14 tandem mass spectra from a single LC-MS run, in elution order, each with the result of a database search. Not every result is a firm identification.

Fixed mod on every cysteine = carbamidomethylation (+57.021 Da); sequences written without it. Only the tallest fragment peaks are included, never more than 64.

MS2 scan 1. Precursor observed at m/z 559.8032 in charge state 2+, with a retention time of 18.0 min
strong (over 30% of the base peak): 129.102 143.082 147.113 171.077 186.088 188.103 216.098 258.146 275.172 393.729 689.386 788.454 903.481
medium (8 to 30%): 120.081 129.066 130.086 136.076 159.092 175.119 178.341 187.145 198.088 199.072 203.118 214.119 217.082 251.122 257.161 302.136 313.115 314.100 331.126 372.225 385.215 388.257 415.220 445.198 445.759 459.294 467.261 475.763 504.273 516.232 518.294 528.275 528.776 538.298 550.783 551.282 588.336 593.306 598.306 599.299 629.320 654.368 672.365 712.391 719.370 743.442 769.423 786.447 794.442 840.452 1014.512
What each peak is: 120.081: F immonium; 129.102: y1-H2O; 130.086: y1-NH3; 147.113: y1; 186.088: b2; 214.119: int(AAA); 385.215: y8-NH3 2+; 393.729: y8 2+; 467.261: y9 2+; 518.294: y6; 672.365: y7-NH3; 769.423: y8-NH3; 786.447: y8
Candidate: ANFPK(carb)AAAASK
Match confidence: 0.90

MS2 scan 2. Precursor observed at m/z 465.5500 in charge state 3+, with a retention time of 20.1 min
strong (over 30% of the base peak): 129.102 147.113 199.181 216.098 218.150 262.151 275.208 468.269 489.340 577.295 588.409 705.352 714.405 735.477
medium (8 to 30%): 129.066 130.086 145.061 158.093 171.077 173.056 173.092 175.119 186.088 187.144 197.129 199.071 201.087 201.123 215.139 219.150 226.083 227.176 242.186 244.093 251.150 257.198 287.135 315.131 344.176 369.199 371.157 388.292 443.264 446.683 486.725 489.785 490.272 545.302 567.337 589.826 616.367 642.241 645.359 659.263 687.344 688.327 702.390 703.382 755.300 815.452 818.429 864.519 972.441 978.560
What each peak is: 129.102: y1-H2O; 130.086: y1-NH3; 145.061: a1; 147.113: y1; 173.056: b1; 201.123: y2-NH3; 218.150: y2; 486.725: y8 2+; 972.441: y8
Candidate: (carb)-ELHPEFHEDAK
Match confidence: 0.25

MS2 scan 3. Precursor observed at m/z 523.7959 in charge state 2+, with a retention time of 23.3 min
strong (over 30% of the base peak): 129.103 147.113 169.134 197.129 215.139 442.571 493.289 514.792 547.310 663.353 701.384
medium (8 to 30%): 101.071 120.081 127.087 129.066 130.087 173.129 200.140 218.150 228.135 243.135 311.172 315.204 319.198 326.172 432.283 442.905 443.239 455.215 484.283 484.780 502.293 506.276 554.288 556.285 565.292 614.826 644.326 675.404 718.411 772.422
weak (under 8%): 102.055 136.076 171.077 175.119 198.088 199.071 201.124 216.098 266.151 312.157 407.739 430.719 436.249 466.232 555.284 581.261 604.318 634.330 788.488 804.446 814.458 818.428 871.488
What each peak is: 101.071: a1; 129.103: y1-H2O; 130.087: y1-NH3; 147.113: y1; 198.088: b2-H2O; 199.071: b2-NH3; 200.140: y2-H2O; 201.124: y2-NH3; 216.098: b2; 218.150: y2; 311.172: b3-H2O; 312.157: b3-NH3; 319.198: y3; 407.739: y7-NH3 2+; 432.283: y4; 514.792: p-H2O 2+; 547.310: y5; 701.384: y6-NH3; 718.411: y6
Candidate: QSLK(carb)DLTAK
Match confidence: 0.90

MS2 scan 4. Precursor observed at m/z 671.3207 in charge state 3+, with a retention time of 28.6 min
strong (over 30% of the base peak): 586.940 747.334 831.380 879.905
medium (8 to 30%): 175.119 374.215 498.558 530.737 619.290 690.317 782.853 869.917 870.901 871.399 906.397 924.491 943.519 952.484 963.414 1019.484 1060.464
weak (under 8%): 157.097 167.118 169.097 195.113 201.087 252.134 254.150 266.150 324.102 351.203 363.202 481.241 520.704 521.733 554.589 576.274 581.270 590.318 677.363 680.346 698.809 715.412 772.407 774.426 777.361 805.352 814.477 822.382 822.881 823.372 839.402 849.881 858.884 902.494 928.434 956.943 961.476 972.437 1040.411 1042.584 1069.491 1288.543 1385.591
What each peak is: nothing assigned
Candidate: no peptide assigned

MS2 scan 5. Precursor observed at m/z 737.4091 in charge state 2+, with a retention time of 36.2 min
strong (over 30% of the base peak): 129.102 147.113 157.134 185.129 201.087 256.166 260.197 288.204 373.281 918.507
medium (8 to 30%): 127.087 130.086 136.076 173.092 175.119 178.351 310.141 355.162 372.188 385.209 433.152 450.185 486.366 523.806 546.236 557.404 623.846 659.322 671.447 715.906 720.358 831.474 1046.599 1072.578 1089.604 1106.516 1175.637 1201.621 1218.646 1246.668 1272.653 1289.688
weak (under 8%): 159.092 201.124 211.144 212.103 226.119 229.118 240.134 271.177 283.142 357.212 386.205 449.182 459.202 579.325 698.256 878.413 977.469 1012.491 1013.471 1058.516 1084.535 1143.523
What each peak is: 129.102: y1-H2O; 130.086: y1-NH3; 147.113: y1; 157.134: a2; 173.092: int(AE-CO); 185.129: b2; 201.087: int(AE); 256.166: b3; 260.197: y2; 357.212: a4; 372.188: int(AEK(carb)); 373.281: y3; 385.209: b4; 433.152: int(SCNA); 459.202: int(CNAL); 486.366: y4; 557.404: y5; 671.447: y6; 831.474: y7; 918.507: y8; 1072.578: y9-NH3; 1089.604: y9; 1201.621: y10-NH3; 1218.646: y10; 1272.653: y11-NH3; 1289.688: y11
Candidate: AIAEK(carb)SCNALLLK
Match confidence: 0.90

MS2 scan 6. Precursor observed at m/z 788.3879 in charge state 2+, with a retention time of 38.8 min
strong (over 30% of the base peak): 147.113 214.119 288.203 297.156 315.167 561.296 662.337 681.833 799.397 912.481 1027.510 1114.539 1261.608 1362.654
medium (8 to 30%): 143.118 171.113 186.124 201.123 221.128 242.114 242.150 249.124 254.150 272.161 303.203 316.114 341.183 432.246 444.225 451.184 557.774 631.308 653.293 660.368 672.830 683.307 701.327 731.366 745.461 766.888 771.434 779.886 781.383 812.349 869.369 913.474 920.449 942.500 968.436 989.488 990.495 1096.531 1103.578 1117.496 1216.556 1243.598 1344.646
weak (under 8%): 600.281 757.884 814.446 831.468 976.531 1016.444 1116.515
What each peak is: 147.113: y1; 186.124: a2; 201.123: int(VT); 214.119: b2; 221.128: int(TF-CO); 249.124: int(TF); 297.156: b3-H2O; 303.203: y3; 315.167: b3; 316.114: int(EEG); 432.246: y4; 444.225: b4-H2O; 451.184: int(TFSD); 557.774: y10 2+; 631.308: y11 2+; 662.337: y6; 672.830: y12-H2O 2+; 681.833: y12 2+; 731.366: y13 2+; 781.383: y7-H2O; 799.397: y7; 912.481: y8; 1027.510: y9; 1096.531: y10-H2O; 1114.539: y10; 1243.598: y11-H2O; 1261.608: y11; 1344.646: y12-H2O; 1362.654: y12
Candidate: (carb)-AVTFSDLHTEEGVK
Match confidence: 0.90

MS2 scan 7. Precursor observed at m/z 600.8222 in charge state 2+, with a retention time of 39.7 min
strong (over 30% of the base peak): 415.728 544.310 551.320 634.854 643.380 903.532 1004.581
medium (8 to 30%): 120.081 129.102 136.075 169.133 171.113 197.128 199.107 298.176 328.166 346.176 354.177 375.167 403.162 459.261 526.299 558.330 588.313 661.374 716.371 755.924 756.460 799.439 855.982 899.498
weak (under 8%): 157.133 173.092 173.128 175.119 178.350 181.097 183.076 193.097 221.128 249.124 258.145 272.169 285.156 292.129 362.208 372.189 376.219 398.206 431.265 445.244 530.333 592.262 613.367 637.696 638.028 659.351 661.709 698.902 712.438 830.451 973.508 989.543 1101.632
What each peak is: 175.119: y1; 285.156: b3; 354.177: b4-H2O; 372.189: b4; 588.313: y6; 659.351: y7; 716.371: y8; 973.508: y11
Candidate: (carb)-ALGSIGAGTTPGR
Match confidence: 0.40

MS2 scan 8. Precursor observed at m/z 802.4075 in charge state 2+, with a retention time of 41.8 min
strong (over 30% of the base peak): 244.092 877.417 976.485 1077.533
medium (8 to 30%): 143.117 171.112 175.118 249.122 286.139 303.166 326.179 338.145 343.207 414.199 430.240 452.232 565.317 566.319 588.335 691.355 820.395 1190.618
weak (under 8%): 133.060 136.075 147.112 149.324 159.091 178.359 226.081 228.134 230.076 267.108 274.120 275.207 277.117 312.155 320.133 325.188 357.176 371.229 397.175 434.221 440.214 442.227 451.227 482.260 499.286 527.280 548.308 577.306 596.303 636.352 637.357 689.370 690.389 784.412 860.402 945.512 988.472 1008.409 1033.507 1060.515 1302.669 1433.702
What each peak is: 143.117: a2; 171.112: b2; 175.118: y1; 244.092: int(DQ); 286.139: b3; 326.179: y3-NH3; 343.207: y3; 357.176: int(IDQ); 371.229: int(ITVG); 397.175: b4-NH3; 414.199: b4; 430.240: y4; 499.286: a5; 527.280: b5; 577.306: y5; 691.355: y6; 784.412: b8; 820.395: y7; 860.402: y8-NH3; 877.417: y8; 976.485: y9; 1060.515: y10-NH3; 1077.533: y10; 1190.618: y11; 1433.702: y13
Candidate: GIDQITVGENFSPAR
Match confidence: 0.99

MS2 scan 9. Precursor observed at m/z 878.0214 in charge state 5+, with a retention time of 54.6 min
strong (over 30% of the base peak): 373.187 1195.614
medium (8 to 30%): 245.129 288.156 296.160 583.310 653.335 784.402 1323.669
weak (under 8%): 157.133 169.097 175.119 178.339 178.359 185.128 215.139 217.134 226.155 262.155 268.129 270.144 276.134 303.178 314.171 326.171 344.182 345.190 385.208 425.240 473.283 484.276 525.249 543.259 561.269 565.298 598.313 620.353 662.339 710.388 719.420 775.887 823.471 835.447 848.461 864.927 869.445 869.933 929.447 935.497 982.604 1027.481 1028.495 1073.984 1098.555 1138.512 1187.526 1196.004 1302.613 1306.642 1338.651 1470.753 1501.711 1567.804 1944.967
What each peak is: 157.133: a2; 175.119: y1; 185.128: b2; 296.160: y4 2+; 314.171: b3; 385.208: b4; 484.276: b5; 543.259: y13 3+; 864.927: y14 2+; 929.447: y15 2+; 1073.984: y17 2+; 1138.512: y18 2+; 1196.004: y19 2+
Candidate: ALEAVLPKPSTAQLSDMEIDECEETTLHDVNIEDEMRR selected as M+1
Match confidence: 0.90

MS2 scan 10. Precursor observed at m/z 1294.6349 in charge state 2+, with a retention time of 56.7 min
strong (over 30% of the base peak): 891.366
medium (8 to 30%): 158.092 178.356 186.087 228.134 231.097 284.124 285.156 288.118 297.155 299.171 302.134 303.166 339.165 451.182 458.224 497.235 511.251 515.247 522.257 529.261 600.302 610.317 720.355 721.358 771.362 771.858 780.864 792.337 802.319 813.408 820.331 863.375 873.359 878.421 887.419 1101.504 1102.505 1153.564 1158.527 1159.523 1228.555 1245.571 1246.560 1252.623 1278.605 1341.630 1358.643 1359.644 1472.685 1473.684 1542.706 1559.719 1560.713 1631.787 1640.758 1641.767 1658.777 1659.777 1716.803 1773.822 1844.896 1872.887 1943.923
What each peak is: 228.134: int(GVA); 284.124: int(ATE-H2O); 285.156: y3-H2O; 288.118: b3; 299.171: int(INA); 302.134: int(ATE); 303.166: y3; 451.182: b4; 458.224: int(TEIN); 771.362: b15-H2O 2+; 771.858: b15-H2O 2+ 13C; 792.337: a7; 802.319: b7-H2O; 820.331: b7; 863.375: a8; 873.359: b8-H2O; 891.366: b8; 1101.504: b10; 1102.505: b10 13C; 1158.527: b11; 1159.523: b11 13C; 1358.643: b13; 1359.644: b13 13C; 1472.685: b14; 1542.706: b15-NH3; 1559.719: b15; 1560.713: b15 13C; 1640.758: b16-H2O; 1641.767: b16-NH3; 1658.777: b16
Candidate: SAEYMTHAPLGSLNSVGGVATEINAV
Match confidence: 0.90

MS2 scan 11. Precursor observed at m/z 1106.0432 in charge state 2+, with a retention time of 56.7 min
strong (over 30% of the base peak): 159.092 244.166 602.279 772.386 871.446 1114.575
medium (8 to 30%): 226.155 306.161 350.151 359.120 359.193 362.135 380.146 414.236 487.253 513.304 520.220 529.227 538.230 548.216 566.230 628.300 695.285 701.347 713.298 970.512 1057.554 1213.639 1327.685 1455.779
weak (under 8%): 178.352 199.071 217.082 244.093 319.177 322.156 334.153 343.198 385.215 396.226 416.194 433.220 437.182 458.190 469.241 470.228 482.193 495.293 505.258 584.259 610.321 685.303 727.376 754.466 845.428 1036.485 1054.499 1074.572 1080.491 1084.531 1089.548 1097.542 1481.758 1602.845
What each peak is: 159.092: W immonium; 199.071: b2-H2O; 217.082: b2; 226.155: y2-H2O; 244.093: int(DQ); 244.166: y2; 306.161: int(WF-CO); 319.177: int(FK(carb)); 322.156: int(YW-CO); 334.153: int(WF); 343.198: int(VGSV); 350.151: int(YW); 359.120: int(DQD); 359.193: y3; 362.135: b3-H2O; 380.146: b3; 433.220: int(FK(carb)N); 437.182: int(SYW); 458.190: int(VDQD); 469.241: y4-H2O; 470.228: y4-NH3; 487.253: y4; 505.258: int(WFK(carb)); 538.230: a4; 548.216: b4-H2O; 566.230: b4; 602.279: y5; 685.303: a5; 695.285: b5-H2O; 701.347: y6; 713.298: b5; 772.386: y7; 871.446: y8; 1057.554: y10; 1114.575: y11; 1213.639: y12; 1327.685: y13; 1481.758: y14-NH3
Candidate: ESYWFK(carb)NVGSVVAVDQDPK
Match confidence: 0.90

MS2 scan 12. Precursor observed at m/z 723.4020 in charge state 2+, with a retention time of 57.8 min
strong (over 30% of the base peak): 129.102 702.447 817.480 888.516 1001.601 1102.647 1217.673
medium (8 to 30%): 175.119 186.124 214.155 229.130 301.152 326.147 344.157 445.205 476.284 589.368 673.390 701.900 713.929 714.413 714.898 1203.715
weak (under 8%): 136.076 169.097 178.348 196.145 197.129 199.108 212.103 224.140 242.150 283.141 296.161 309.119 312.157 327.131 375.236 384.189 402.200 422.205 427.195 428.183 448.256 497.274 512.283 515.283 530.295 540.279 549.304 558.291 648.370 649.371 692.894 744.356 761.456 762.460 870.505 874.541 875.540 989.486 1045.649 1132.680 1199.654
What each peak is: 175.119: y1; 212.103: b2-NH3; 229.130: b2; 326.147: b3-H2O; 327.131: b3-NH3; 344.157: b3; 375.236: y3; 427.195: b4-H2O; 428.183: b4-NH3; 445.205: b4; 476.284: y4; 530.295: a5; 540.279: b5-H2O; 558.291: b5; 589.368: y5; 673.390: y12 2+; 702.447: y6; 744.356: b7; 817.480: y7; 870.505: y8-H2O; 888.516: y8; 1001.601: y9; 1102.647: y10; 1199.654: y11-H2O; 1217.673: y11
Candidate: (carb)-GKDTIADIITSIR
Match confidence: 0.80
Alternatives: GK(carb)DTIADIITSIR (0.10)

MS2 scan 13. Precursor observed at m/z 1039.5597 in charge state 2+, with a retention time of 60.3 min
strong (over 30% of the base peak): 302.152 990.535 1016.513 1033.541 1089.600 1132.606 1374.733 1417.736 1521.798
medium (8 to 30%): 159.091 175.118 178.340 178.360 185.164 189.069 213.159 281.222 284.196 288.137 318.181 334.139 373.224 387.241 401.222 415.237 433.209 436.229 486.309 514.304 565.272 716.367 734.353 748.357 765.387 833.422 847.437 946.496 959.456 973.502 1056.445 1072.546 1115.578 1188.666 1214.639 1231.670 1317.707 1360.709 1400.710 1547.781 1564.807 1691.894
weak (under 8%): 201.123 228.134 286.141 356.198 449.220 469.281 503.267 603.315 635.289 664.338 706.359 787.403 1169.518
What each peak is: 175.118: y1; 185.164: a2; 189.069: int(MG); 201.123: int(TV); 213.159: b2; 286.141: int(GEV); 288.137: int(VMG); 302.152: int(MGL); 318.181: int(GLF); 334.139: int(FGE); 373.224: a4; 401.222: b4; 433.209: int(FGEV); 436.229: y3; 449.220: int(MGLF); 486.309: a5; 514.304: b5; 565.272: y4; 664.338: y5; 748.357: y6-NH3; 765.387: y6; 847.437: b8; 946.496: b9; 1016.513: y8-NH3; 1033.541: y8; 1115.578: y9-NH3; 1132.606: y9; 1214.639: y10-NH3; 1231.670: y10; 1360.709: y11; 1400.710: y12-NH3; 1417.736: y12; 1547.781: y13-NH3; 1564.807: y13
Candidate: IVMGLFGEVVPK(carb)TVENFR
Match confidence: 0.90

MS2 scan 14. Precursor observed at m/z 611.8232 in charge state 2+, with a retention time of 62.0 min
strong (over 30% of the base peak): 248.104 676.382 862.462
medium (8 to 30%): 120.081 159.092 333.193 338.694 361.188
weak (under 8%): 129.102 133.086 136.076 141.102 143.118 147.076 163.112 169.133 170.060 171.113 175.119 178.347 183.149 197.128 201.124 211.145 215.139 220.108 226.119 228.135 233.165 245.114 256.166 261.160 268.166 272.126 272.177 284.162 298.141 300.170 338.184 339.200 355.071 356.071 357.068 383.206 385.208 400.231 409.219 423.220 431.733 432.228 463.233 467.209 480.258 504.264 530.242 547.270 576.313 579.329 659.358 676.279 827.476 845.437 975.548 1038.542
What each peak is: 120.081: F immonium; 136.076: Y immonium; 143.118: int(VA-CO); 159.092: W immonium; 169.133: int(PV-CO); 171.113: int(VA); 175.119: y1; 197.128: int(PV); 220.108: a2; 233.165: int(FI-CO); 248.104: b2; 261.160: int(FI); 268.166: int(PVA); 272.177: int(IW-CO); 300.170: int(IW); 333.193: a3; 338.184: y2; 338.694: y6 2+; 361.188: b3; 383.206: int(WPV); 409.219: y3; 423.220: y7-NH3 2+; 431.733: y7 2+; 463.233: y4-NH3; 480.258: y4; 547.270: b4; 579.329: y5; 659.358: y6-NH3; 676.382: y6; 845.437: y7-NH3; 862.462: y7; 975.548: y8
Candidate: (carb)-GFIWPVAAYR
Match confidence: 0.85

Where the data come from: The sample was sourced from Arabidopsis thaliana. Experimental condition: material: whole seedlings; time: 11 days old. Protein digestion was performed with trypsin. Fragmentation by HCD; spectra measured on Orbitrap Fusion Lumos.